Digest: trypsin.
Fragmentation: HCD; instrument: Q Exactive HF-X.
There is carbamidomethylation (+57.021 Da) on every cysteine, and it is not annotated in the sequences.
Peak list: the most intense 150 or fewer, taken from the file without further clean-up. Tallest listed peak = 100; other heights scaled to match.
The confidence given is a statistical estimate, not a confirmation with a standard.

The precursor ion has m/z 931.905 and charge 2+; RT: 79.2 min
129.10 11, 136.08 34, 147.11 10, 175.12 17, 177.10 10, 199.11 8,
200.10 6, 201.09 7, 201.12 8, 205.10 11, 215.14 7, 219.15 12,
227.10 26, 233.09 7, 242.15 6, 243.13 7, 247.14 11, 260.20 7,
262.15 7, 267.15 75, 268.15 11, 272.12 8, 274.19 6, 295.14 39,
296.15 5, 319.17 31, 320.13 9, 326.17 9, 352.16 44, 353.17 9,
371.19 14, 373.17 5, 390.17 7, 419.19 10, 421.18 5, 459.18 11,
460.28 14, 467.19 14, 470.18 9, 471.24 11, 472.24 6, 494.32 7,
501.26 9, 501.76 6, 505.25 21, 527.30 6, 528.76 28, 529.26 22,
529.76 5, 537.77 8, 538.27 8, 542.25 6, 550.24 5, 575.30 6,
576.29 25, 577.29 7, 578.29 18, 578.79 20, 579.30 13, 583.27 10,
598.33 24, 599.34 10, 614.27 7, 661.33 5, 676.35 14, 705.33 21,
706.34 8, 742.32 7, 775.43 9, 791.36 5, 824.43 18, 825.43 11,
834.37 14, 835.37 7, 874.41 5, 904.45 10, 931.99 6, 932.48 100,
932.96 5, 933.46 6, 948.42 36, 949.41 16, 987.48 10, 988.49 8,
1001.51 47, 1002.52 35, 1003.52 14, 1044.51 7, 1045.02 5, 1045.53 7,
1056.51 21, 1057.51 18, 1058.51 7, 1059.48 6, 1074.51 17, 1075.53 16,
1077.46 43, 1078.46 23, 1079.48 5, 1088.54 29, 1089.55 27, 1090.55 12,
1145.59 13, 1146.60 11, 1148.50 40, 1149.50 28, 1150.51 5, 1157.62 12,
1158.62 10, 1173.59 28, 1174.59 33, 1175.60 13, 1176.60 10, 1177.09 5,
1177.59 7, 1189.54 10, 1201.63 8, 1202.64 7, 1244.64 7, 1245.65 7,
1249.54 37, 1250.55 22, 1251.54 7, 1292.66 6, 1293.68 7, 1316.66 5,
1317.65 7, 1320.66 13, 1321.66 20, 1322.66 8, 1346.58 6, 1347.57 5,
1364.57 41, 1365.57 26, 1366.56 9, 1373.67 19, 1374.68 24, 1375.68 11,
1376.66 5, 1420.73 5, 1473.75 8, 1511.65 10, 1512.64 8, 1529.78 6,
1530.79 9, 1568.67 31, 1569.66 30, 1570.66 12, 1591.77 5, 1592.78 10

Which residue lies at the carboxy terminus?
Arginine, i.e. R.

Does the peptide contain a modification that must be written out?
No reportable modification.

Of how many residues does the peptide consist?
Peptide length = 16 residues.

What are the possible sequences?
FFGFDTAENEEAWGSR [0.99]

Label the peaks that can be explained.
175.12 y1, 262.15 y2, 267.15 a2, 268.15 a2 13C, 295.14 b2, 296.15 b2 13C, 319.17 y3, 320.13 internal GFD, 352.16 b3, 353.17 b3 13C, 467.19 internal FGFD, 505.25 y4, 576.29 y5, 577.29 y5 13C, 614.27 b5, 705.33 y6, 834.37 y7, 835.37 y7 13C, 948.42 y8, 949.41 y8 13C, 1077.46 y9, 1078.46 y9 13C, 1148.50 y10, 1149.50 y10 13C, 1150.51 y10 13C2, 1249.54 y11, 1250.55 y11 13C, 1251.54 y11 13C2, 1364.57 y12, 1365.57 y12 13C, 1511.65 y13, 1568.67 y14, 1569.66 y14 13C, 1570.66 y14 13C2

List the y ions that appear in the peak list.
y1, y2, y3, y4, y5, y6, y7, y8, y9, y10, y11, y12, y13 and y14.

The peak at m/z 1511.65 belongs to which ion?
The identity of the m/z 1511.65 peak is y13: the last 13 residues (FDTAENEEAWGSR), charge 1+.